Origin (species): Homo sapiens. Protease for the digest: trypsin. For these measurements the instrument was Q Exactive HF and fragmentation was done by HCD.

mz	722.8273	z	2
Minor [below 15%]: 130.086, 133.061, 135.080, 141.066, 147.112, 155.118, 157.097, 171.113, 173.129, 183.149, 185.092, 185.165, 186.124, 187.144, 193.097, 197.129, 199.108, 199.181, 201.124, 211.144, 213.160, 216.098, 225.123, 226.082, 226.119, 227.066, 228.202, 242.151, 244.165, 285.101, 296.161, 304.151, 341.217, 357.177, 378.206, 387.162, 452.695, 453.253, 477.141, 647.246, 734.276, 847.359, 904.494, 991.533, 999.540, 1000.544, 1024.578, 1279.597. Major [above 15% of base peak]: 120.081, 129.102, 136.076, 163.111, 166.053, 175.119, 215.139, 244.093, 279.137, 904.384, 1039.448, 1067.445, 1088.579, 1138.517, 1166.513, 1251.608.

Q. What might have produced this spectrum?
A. RDDMESLGYVLM[+15.9949]
Probability correct: 99%

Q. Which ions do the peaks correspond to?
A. 166.053 y1 | 279.137 y2 | 378.206 y3 | 387.162 b3 | 647.246 b5 | 734.276 b6 | 847.359 b7 | 904.384 b8 | 452.695 b8^2 | 1067.445 b9 | 1166.513 b10 | 1279.597 b11 | 215.139 y2-CH4SO | 1039.448 a9 | 1138.517 a10 | 1251.608 a11 | 171.113 internal-LG | 173.129 internal-SL-CO | 185.165 internal-VL-CO | 201.124 internal-SL | 213.160 internal-VL | 136.076 immonium Y

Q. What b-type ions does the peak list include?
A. b3, b5, b6, b7, b8, b9, b10 and b11.

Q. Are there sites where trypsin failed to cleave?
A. 1, after R1.

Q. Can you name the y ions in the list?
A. y1, y2 and y3.